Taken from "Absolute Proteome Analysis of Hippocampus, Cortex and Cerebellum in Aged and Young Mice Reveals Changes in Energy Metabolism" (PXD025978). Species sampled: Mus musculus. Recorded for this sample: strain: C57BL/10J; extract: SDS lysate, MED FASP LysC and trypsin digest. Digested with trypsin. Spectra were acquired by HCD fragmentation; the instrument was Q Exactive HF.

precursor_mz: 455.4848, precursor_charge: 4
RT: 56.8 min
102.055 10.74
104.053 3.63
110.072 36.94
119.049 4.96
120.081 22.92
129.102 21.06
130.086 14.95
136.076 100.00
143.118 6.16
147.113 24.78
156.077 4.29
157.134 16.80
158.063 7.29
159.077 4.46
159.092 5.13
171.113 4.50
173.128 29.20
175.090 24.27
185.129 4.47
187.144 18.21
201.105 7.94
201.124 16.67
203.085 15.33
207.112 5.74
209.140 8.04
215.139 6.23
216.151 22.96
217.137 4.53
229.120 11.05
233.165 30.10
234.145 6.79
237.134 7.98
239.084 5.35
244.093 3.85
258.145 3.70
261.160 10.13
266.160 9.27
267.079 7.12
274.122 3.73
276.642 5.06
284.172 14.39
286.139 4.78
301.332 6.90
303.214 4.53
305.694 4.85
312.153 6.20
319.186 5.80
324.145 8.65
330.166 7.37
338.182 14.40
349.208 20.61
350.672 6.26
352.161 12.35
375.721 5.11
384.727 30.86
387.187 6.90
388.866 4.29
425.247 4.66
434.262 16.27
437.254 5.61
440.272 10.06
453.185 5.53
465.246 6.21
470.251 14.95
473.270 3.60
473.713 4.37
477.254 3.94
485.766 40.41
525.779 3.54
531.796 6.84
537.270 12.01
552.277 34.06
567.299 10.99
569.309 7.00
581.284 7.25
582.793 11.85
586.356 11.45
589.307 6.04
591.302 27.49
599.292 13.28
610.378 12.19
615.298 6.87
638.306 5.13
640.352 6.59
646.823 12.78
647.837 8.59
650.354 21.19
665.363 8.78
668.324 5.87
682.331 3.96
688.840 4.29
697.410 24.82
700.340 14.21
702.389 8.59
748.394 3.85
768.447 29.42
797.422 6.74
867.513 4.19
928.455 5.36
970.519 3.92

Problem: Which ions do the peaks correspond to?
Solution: 102.055 E immonium | 110.072 H immonium | 129.102 y1-H2O | 130.086 y1-NH3 | 136.076 Y immonium | 147.113 y1 | 201.124 a2 | 229.120 b2 | 244.093 int GDA | 258.145 int VAS | 274.122 int CVA | 286.139 int IGD | 303.214 y2 | 305.694 y5++ | 312.153 b3-H2O | 330.166 b3 | 349.208 y6++ | 375.721 y7-H2O++ | 384.727 y7++ | 387.187 int TIGD | 434.262 y8++ | 440.272 y3 | 477.254 y9-NH3++ | 485.766 y9++ | 567.299 y10++ | 610.378 y5 | 615.298 b6 | 668.324 b7-H2O | 688.840 y13++ | 697.410 y6 | 768.447 y7 | 867.513 y8 | 970.519 y9

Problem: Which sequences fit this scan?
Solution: VETIGDAYCVASGLHRK 0.99

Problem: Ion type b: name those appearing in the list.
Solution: b2, b3 and b6.

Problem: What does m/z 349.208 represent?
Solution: mz=349.208; ion=y6++; description=the last 6 residues (SGLHRK), charge 2+

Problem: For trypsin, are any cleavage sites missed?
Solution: Uncut after R16; total 1.

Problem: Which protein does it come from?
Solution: Guanylate cyclase soluble subunit alpha-2 (Gucy1a2, F8VQK3), residues 563 to 579.